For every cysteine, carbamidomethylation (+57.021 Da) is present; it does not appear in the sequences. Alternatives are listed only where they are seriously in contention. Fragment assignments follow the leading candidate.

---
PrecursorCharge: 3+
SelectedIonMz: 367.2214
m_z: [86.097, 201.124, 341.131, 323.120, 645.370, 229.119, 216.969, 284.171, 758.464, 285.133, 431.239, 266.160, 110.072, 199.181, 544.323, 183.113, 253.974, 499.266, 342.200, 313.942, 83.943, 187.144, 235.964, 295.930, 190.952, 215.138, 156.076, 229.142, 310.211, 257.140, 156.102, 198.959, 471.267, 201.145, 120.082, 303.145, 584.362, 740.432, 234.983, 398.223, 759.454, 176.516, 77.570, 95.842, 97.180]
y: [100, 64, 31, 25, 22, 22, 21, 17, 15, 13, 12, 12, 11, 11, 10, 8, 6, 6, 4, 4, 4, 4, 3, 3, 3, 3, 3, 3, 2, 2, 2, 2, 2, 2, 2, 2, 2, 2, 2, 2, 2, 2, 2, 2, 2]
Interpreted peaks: y2 +HK (284.171); y3 +F (431.239); y4 +L (544.323); y5 +T (645.370); b2 +LD (229.119); b3 +I (342.200); y2-H2O (266.160); a2 (201.124); IT-CO internal (187.144); IT internal (215.138); FH-CO internal (257.140); FH internal (285.133); TLFH internal (499.266); Imm-L/I (86.097); Imm-H (110.072); Imm-F (120.082)
Possible sequences:
* LDIITLFHK 99%
Formula: C53H86N12O13
Error: -1.2 ppm
Share of listed intensity explained: 64%
Bond coverage: 6 of 8
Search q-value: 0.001
Organism: Verticillium dahliae
Precursor neutral mass: 1098.642 Da
Cleavage: one end was not made by the enzyme
Order not fixed by the main ion series: L1-D2, H8-K9

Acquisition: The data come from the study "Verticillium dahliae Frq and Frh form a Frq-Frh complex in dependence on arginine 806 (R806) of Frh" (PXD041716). Source organism: Verticillium dahliae JR2. Sample details: strain: JR2; material: mycelium; medium: simulated xylem medium; time: 2 days; extract: GFP pull-down eluate. The peptides result from digestion with trypsin. Instrument = Q Exactive HF. The peak lists were processed by MaxQuant, which moves fragments of known charge to their 1+ m/z.